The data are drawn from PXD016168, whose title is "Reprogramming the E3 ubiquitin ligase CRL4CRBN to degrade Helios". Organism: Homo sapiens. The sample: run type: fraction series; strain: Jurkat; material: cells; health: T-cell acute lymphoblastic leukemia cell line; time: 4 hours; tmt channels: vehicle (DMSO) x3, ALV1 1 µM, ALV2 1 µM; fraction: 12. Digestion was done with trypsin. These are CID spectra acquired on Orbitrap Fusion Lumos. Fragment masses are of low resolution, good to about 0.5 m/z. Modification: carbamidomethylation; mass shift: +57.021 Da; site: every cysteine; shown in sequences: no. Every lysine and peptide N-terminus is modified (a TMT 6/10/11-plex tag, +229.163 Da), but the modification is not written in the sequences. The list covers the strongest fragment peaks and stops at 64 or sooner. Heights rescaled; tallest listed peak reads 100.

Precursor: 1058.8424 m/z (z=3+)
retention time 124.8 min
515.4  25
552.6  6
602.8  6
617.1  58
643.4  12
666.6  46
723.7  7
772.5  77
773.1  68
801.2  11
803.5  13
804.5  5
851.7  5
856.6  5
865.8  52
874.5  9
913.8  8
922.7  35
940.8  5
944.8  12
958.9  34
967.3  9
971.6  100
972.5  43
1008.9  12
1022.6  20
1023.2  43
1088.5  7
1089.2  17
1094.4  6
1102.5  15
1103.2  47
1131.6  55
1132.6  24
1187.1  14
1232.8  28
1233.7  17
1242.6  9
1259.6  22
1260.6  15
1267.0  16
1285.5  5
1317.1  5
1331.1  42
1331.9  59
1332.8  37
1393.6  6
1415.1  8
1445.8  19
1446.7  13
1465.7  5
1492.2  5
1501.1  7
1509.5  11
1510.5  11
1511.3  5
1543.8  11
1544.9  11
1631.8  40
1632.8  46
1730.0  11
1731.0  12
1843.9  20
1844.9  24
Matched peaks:
ion	m/z
y5	515.4
y6 +Q	643.4
y7 +C	803.5
y8 +A	874.5
y9 +P	971.6
y10 +C	1131.6
y11 +Q	1259.6
y12 +W	1445.8
y12^2	723.7
y14 +GE	1631.8
y16 +PD	1843.9
y16^2	922.7
y24^2	1393.6
b6	940.8
b7^2 +Y	552.6
b8 +E	1232.8
b8^2	617.1
b9 +V	1331.9
b9^2	666.6
b11 +PD	1543.8
b11^2	772.5
b12^2 +G	801.2
b13 +E	1730.0
b13^2	865.8
b14^2 +W	958.9
b15^2 +Q	1022.6
b16^2 +C	1102.5
b18^2 +PA	1187.1
b19^2 +C	1267.0
b20^2 +Q	1331.1
b22^2 +PA	1415.1
b24^2 +TA	1501.1
y11-NH3	1242.6
y7 iso1	804.5
y9 iso1	972.5
y10 iso1	1132.6
b8 iso1	1233.7
y11 iso1	1260.6
b9 iso1	1332.8
y12 iso1	1446.7
b11 iso1	1544.9
y14 iso1	1632.8
b13 iso1	1731.0
y16 iso1	1844.9
First choice: CLRPALYEVPDGEWQCPACQPATAR
Confidence: 99%
Mods: only the fixed ones; Chemical formula: C134[13C]4H213N38[15N]O41S3; Calculated mass: 3173.5048 Da; Mass error: +0.2 ppm; Intensity explained: 80%; Bond coverage: 17 of 24; Source protein: Tyrosine-protein kinase BAZ1B (BAZ1B, Q9UIG0); Species: Homo sapiens; Order not shown by the fragments: L2-L6, P10-D11, P21-A22, T23-A24